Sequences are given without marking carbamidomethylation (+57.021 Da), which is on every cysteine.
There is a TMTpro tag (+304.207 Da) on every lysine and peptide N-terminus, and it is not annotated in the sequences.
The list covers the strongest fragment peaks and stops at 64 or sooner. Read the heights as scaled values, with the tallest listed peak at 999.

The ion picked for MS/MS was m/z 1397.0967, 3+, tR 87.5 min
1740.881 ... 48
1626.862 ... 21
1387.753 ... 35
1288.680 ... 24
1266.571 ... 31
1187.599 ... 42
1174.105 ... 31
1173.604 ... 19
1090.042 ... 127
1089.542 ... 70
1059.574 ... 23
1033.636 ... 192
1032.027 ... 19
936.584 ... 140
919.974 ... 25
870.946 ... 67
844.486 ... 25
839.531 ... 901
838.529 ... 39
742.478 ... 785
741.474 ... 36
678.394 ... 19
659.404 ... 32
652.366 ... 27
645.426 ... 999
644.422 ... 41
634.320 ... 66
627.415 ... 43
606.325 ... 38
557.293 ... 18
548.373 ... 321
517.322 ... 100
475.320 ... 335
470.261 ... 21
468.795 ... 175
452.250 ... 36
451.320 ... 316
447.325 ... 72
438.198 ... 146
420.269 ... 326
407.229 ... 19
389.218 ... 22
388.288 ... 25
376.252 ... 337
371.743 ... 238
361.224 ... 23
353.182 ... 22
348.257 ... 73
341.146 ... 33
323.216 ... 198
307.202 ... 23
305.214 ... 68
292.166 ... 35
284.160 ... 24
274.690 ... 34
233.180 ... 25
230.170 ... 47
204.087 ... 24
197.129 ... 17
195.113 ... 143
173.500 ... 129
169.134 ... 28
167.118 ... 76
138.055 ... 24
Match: AVPSGQSQTGAVTHDPPQDPVPVSSVSLIPPPPPPK (confidence 99%)
Monoisotopic mass: 4188.2716 Da | Mass error: -0.8 ppm | Bond coverage: 18 of 35 | Precursor neutral mass: 4188.268 Da
What each peak is:
1740.881 ... 48 = b15
1626.862 ... 21 = none
1387.753 ... 35 = b12
1288.680 ... 24 = b11
1266.571 ... 31 = none
1187.599 ... 42 = b21^2
1174.105 ... 31 = none
1173.604 ... 19 = none
1090.042 ... 127 = b19^2 iso1
1089.542 ... 70 = b19^2
1059.574 ... 23 = b8
1033.636 ... 192 = y7
1032.027 ... 19 = b18^2
936.584 ... 140 = y6
919.974 ... 25 = none
870.946 ... 67 = b15^2
844.486 ... 25 = b6
839.531 ... 901 = y5
838.529 ... 39 = none
742.478 ... 785 = y4
741.474 ... 36 = none
678.394 ... 19 = none
659.404 ... 32 = b4
652.366 ... 27 = none
645.426 ... 999 = y3
644.422 ... 41 = none
634.320 ... 66 = internal PPQDPV
627.415 ... 43 = y3-18
606.325 ... 38 = none
557.293 ... 18 = internal PVSSVS
548.373 ... 321 = y2
517.322 ... 100 = y7^2
475.320 ... 335 = b2
470.261 ... 21 = internal PVSSV
468.795 ... 175 = y6^2
452.250 ... 36 = none
451.320 ... 316 = y1
447.325 ... 72 = a2
438.198 ... 146 = internal DPPQ
420.269 ... 326 = y5^2
407.229 ... 19 = none
389.218 ... 22 = internal PPPP
388.288 ... 25 = none
376.252 ... 337 = b1
371.743 ... 238 = y4^2
361.224 ... 23 = none
353.182 ... 22 = none
348.257 ... 73 = a1
341.146 ... 33 = internal PQD
323.216 ... 198 = y3^2
307.202 ... 23 = none
305.214 ... 68 = cleaved tag
292.166 ... 35 = internal PPP
284.160 ... 24 = internal VPS
274.690 ... 34 = y2^2
233.180 ... 25 = none
230.170 ... 47 = none
204.087 ... 24 = none
197.129 ... 17 = internal VP
195.113 ... 143 = internal PP
173.500 ... 129 = none
169.134 ... 28 = internal VP-28
167.118 ... 76 = internal PP-28
138.055 ... 24 = none

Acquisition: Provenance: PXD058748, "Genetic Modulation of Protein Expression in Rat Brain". The sample derives from Rattus norvegicus. The sample: material: whole brain. Protease used: trypsin. Spectra from Orbitrap Fusion, fragmentation method HCD.